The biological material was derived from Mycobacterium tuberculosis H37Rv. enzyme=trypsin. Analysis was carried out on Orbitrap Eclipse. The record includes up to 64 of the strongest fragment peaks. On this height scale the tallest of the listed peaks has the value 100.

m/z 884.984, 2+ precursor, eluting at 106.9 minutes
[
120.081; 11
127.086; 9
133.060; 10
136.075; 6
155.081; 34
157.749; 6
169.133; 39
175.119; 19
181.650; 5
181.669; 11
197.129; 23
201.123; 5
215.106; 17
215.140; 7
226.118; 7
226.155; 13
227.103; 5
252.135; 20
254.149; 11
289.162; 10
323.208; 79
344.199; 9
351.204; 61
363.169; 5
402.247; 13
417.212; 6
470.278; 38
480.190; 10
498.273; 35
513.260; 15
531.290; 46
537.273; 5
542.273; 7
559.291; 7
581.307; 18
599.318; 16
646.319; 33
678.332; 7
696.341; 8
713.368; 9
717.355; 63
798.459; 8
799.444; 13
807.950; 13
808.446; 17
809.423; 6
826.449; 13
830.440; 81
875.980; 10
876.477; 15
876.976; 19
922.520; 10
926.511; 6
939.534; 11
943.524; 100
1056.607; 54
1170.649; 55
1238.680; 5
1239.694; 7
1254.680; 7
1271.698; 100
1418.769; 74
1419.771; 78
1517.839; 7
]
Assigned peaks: 120.081 imm. F, 127.086 a2, 155.081 b2, 169.133 int PV-CO, 175.119 y1, 197.129 int PV, 252.135 b3, 254.149 int GPV, 289.162 y2, 323.208 a4, 344.199 int PVF, 351.204 b4, 363.169 int FTN, 402.247 y3, 470.278 a5, 498.273 b5, 531.290 y4, 559.291 int PVFTN, 581.307 b6-H2O, 599.318 b6, 646.319 y5, 696.341 b7-NH3, 713.368 b7, 717.355 y6, 799.444 y14-NH3²⁺, 807.950 y14²⁺, 808.446 b8-H2O, 809.423 b8-NH3, 826.449 b8, 830.440 y7, 875.980 precursor-H2O²⁺, 876.477 precursor-NH3²⁺, 876.976 precursor-NH3²⁺+i, 939.534 b9, 943.524 y8, 1056.607 y9, 1170.649 y10, 1238.680 b12, 1254.680 y11-NH3, 1271.698 y11, 1418.769 y12, 1419.771 y12+i, 1517.839 y13
Best match: PGPVFTNLLLADEINR [secure, 99%]
Modified residues: none
Monoisotopic mass: 1767.9519 Da
Explained intensity: 88%
Backbone bonds with an ion: 14 of 15
Source protein: Probable methanol dehydrogenase transcriptional regulatory protein MoxR2 (moxR2, I6YGX9)
Location: 139-154
Neutral mass: 1767.953 Da
Order taken from the database: P1-G2